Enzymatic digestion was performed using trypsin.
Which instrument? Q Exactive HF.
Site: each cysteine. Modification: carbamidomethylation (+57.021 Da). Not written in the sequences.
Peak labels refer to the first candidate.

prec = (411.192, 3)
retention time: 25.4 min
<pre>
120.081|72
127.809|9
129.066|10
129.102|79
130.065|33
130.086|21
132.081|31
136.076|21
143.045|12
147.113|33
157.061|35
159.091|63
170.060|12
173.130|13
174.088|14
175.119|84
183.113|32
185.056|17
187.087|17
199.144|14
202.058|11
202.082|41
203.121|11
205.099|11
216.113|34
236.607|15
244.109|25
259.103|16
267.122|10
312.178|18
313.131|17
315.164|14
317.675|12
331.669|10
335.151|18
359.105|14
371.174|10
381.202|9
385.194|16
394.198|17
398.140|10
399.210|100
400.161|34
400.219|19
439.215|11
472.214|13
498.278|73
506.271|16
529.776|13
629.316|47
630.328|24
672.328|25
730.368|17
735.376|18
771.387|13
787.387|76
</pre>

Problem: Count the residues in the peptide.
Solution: A total of 11 residues.

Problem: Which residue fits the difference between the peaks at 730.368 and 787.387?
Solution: Measured gap 57.019 versus residue mass 57.021: a match to glycine (G).

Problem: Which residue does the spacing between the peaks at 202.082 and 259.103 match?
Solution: Between the peaks lies a gap of 57.021, matching glycine (G), for which the residue mass is 57.021.

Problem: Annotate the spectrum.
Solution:
159.091 → immonium W
174.088 → a2
175.119 → y1
185.056 → b2-NH3
202.082 → b2
216.113 → int. GW-CO
244.109 → int. GW
259.103 → b3
312.178 → y2
315.164 → y5^2
381.202 → y3-H2O
385.194 → y7-H2O^2
394.198 → y7^2
399.210 → y3
498.278 → y4
629.316 → y5
730.368 → y6
787.387 → y7

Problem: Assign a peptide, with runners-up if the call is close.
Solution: SNGWGTMVSHR
Confidence in the match: 0.99

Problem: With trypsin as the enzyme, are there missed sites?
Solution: The peptide contains none.

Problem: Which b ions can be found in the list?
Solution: b2 and b3.

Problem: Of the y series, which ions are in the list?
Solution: y1, y2, y3, y4, y5, y6 and y7.